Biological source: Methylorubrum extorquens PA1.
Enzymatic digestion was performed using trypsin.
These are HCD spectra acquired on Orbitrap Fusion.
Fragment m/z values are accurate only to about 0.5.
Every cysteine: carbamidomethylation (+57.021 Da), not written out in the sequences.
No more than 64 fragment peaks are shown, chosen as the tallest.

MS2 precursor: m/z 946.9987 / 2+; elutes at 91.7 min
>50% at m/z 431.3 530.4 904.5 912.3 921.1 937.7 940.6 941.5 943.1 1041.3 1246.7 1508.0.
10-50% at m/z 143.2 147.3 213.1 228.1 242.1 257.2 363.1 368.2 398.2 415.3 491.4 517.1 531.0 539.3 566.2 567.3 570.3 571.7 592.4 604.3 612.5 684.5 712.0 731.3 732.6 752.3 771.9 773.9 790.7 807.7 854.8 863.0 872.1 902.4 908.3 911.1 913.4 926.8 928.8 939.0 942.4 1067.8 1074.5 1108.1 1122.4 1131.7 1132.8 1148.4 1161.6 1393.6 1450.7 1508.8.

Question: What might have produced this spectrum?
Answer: LGSQGGFDNLNFIVNGLK
Confidence: 0.99

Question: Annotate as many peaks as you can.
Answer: 147.3 y1; 431.3 y4; 530.4 y5; 790.7 y7; 904.5 y8; 1131.7 y10; 1246.7 y11; 1450.7 y13; 1508.0 y14; 368.2 b4-18; 143.2 a2; 415.3 a5; 937.7 parent-18^2+; 1508.8 y14 isotope

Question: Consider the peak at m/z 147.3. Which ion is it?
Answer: m/z 147.3 is identified as y1, representing the last residue (K), charge 1+.

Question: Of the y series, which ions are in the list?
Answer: y1, y4, y5, y7, y8, y10, y11, y13 and y14.

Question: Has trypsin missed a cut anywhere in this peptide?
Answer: None.